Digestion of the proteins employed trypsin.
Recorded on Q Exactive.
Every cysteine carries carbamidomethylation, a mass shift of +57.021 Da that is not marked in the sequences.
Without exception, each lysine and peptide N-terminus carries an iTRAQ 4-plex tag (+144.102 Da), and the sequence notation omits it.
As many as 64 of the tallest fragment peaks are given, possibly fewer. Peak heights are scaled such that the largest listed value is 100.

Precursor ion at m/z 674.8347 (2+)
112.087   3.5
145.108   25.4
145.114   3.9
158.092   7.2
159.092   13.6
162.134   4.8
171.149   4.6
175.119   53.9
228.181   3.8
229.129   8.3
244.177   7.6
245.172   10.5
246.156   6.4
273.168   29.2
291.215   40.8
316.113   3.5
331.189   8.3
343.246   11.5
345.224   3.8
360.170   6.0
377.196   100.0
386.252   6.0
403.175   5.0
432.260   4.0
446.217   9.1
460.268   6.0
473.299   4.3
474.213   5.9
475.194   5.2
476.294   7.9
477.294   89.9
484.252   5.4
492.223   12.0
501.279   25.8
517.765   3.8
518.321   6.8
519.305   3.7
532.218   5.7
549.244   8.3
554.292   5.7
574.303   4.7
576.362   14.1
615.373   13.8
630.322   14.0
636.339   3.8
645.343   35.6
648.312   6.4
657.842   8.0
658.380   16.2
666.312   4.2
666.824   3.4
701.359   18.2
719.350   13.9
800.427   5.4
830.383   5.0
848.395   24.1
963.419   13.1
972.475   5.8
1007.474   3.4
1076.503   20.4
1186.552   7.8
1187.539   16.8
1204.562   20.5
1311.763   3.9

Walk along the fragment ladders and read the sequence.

With m/z 674.8347 and charge 2+, the precursor has a neutral mass of 1347.655 Da.

Start at 19.018 (water plus a proton) and follow the y series from the C-terminus:
y1 175.119: +156.101 = R
y2 246.156: +71.037 = A
y3 377.196: +131.040 = M
y4 492.223: +115.027 = a gap consistent with D
y5 549.244: +57.021 = G
y6 648.312: +99.068 = V
y7 719.350: +71.038 = A
y8 848.395: +129.045 = E
y9 963.419: +115.024 = D
y10 1076.503: +113.084 = L/I
What remains between the final y ion and the whole peptide (MH+)? 272.16 = Q with the terminal +144.10

From a start of one proton (1.007), the b ions read from the N-terminal end:
b1 273.168: +272.161 = Q with the terminal +144.10
b2 386.252: +113.084 = L/I
b3 501.279: +115.027 = D
b4 630.322: +129.043 = E
b5 701.359: +71.037 = A
b6 800.427: +99.068 = V
b8 972.475: +172.048 = a gap (could be D + G, in either order)
Whole peptide (MH+, less water) minus the last b ion: 358.18 = a stretch that the mass alone does not identify

So far the sequence reads QLDEAVG[115.027 Da]MAR, with masses in place of the unread parts. L stands for leucine or isoleucine, which have the same mass.

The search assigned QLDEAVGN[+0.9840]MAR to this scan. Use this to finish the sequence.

N[+0.9840] weighs 115.027, for the gap of 115.027.
The peptide's calculated mass is 1347.657 Da.

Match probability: 99%
Marked peaks:
m/z 112.087: imm. R-NH3
m/z 145.108: tag ion
m/z 158.092: y1-NH3+
m/z 175.119: y1+
m/z 229.129: y2-NH3+
m/z 245.172: a1+
m/z 246.156: y2+
m/z 273.168: b1+
m/z 316.113: int DEA
m/z 360.170: y3-NH3+
m/z 377.196: y3+
m/z 386.252: b2+
m/z 474.213: y4-H2O+
m/z 475.194: y4-NH3+
m/z 484.252: b3-NH3+
m/z 492.223: y4+
m/z 501.279: b3+
m/z 532.218: y5-NH3+
m/z 549.244: y5+
m/z 630.322: b4+
m/z 648.312: y6+
m/z 701.359: b5+
m/z 719.350: y7+
m/z 800.427: b6+
m/z 830.383: y8-H2O+
m/z 848.395: y8+
m/z 963.419: y9+
m/z 972.475: b8+
m/z 1076.503: y10+